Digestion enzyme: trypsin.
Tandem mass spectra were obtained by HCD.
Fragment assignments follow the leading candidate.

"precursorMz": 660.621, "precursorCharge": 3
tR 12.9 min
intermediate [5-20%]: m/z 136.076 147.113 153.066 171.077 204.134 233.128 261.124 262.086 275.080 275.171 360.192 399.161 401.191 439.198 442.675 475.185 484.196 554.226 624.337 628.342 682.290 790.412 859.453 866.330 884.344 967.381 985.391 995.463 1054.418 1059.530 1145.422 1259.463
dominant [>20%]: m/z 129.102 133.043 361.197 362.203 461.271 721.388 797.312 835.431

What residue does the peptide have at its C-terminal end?
K = lysine.

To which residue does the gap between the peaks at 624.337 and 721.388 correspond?
For a gap of 97.051, the match is proline (P), with residue mass 97.053.

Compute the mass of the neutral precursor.
By the relation M = (m/z − 1.00728) × 3, M is 1978.841 Da.

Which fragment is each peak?
y1 (147.113), y2 (204.134), y3 (275.171), y4 (362.203), y5 (461.271), y6 (624.337), y7 (721.388), y7++ (361.197), y8 (835.431), y9 (995.463), b3 (439.198), b4 (554.226), b5 (682.290), b6 (797.312), b6++ (399.161), b7 (884.344), b7++ (442.675), b8 (985.391), b9 (1145.422), b10 (1259.463), y1-H2O (129.102), b7-H2O (866.330), b8-H2O (967.381), b8-H2O++ (484.196), PY-CO internal (233.128), PY internal (261.124), TC(cam) internal (262.086), C(cam)N internal (275.080), PYV internal (360.192), Imm-C(cam) (133.043), Imm-Y (136.076)

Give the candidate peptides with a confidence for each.
#1 KYM(ox)DQDSTC(cam)NPYVSAGK 99%

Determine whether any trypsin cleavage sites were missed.
1, on the C-terminal side of K1.

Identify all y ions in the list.
y1, y2, y3, y4, y5, y6, y7, y8 and y9.